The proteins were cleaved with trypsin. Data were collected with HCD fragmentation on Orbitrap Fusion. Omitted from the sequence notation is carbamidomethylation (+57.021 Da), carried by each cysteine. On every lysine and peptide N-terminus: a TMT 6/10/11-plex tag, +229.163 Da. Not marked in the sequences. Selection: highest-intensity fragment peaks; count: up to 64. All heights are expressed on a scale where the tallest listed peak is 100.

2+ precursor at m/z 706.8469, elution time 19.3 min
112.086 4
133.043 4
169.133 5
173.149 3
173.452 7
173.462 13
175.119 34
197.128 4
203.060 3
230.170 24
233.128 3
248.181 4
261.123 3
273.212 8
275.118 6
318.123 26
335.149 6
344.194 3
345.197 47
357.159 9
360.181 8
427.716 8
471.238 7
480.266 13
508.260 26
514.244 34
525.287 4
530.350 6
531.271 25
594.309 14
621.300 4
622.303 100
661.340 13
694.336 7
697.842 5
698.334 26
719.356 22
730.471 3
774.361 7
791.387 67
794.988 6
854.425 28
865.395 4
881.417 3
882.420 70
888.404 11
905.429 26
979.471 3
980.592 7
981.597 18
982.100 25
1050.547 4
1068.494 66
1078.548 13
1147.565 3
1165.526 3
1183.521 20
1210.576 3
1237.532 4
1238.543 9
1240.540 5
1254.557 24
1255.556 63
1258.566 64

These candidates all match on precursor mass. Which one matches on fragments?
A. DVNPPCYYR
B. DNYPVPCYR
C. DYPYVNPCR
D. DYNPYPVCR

Select D (DYNPYPVCR).

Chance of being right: 99%
Peak assignments: 112.086 (imm R-NH3), 133.043 (imm C(cam)), 169.133 (internal-PV-CO), 175.119 (y(1)), 197.128 (internal-PV), 230.170 (tag ion), 233.128 (internal-PY-CO), 261.123 (internal-PY), 318.123 (y(2)-NH3), 335.149 (y(2)), 345.197 (b(1)), 357.159 (internal-PVC), 480.266 (a(2)), 508.260 (b(2)), 514.244 (y(4)-NH3), 531.271 (y(4)), 594.309 (a(3)), 622.303 (b(3)), 694.336 (y(5)), 697.842 (precursor-H2O^2), 698.334 (precursor-NH3^2), 719.356 (b(4)), 774.361 (y(6)-NH3), 791.387 (y(6)), 854.425 (a(5)), 865.395 (b(5)-NH3), 882.420 (b(5)), 888.404 (y(7)-NH3), 905.429 (y(7)), 979.471 (b(6)), 1050.547 (a(7)), 1068.494 (y(8)), 1078.548 (b(7))